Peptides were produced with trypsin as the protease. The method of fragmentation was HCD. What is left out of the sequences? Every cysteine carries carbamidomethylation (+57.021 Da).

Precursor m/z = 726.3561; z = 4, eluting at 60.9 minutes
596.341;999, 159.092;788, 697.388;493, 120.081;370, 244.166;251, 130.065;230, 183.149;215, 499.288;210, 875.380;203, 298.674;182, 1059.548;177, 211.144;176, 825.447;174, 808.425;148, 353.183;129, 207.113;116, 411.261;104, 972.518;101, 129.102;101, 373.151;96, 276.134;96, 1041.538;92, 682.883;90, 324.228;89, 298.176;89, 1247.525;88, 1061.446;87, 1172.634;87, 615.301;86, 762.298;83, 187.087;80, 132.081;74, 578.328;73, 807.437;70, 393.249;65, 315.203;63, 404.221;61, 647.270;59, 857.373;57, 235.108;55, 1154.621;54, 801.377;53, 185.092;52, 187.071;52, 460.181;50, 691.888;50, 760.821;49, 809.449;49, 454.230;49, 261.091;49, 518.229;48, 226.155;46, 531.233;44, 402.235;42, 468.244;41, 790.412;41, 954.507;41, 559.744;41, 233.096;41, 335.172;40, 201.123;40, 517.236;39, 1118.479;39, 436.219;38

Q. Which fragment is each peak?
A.
- y2+ +PK, 244.166
- y3+ +A, 315.203
- y4+ +S, 402.235
- y5+ +P, 499.288
- y6+ +P, 596.341
- y6++, 298.674
- y7+ +T, 697.388
- y8+ +Q, 825.447
- y9+ +F, 972.518
- y10+ +S, 1059.548
- y11+ +L, 1172.634
- y13++ +PI, 691.888
- b2+ +ME, 261.091
- b4+ +KE, 518.229
- b5+ +E, 647.270
- b6+ +D, 762.298
- b7+ +L, 875.380
- b8++ +W, 531.233
- b9+ +G, 1118.479
- b9++, 559.744
- b10+ +E, 1247.525
- b12++ +WS, 760.821
- y1-H2O+, 129.102
- y2-H2O+, 226.155
- y3-NH3+, 298.176
- y6-H2O+, 578.328
- y8-H2O+, 807.437
- y8-NH3+, 808.425
- y8-H2O++, 404.221
- y9-H2O+, 954.507
- y10-H2O+, 1041.538
- y11-H2O+, 1154.621
- y13-H2O++, 682.883
- b7-H2O+, 857.373
- a2+, 233.096
- internal PI-CO, 183.149
- internal SP, 185.092
- internal GE, 187.071
- internal LS, 201.123
- internal SF-CO, 207.113
- internal PI, 211.144
- internal SF, 235.108
- internal FQ, 276.134
- internal PIL, 324.228
- internal PPSA, 353.183
- internal WGE, 373.151
- internal SPIL, 411.261
- internal GEWS, 460.181
- imm. F, 120.081
- imm. W, 159.092

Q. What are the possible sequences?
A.
* MEKEEDLWGEWSPILSFQTPPSAPK (0.99)

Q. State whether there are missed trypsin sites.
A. Total missed: 1 (after K3).

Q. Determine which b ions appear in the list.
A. b2, b4, b5, b6, b7, b8, b9, b10 and b12.

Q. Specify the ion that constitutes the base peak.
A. The signal at m/z 596.341 is annotated y6+: the last 6 residues (PPSAPK), charge 1+.